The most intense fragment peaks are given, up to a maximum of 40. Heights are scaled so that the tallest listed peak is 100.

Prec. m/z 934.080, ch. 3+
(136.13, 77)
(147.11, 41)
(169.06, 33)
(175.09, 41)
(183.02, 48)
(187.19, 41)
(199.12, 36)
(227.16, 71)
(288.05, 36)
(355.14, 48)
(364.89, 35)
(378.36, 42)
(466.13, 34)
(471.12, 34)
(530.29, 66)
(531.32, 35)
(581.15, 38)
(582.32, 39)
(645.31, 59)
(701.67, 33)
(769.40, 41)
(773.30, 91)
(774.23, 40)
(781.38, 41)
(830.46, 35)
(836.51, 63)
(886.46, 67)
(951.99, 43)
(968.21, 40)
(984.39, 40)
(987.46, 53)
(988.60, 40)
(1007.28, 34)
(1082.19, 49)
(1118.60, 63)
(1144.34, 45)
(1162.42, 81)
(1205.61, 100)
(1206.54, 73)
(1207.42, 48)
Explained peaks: no assignments
Shortlist: none found
Precursor neutral mass: 2799.218 Da

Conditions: The analysed material came from Mus musculus. Conditions of this sample: material: endothelial cells; extract: phosphopeptide enrichment, TiO2. Spectra were acquired on Orbitrap Fusion Lumos. Expect fragment mass errors of up to 0.5 m/z.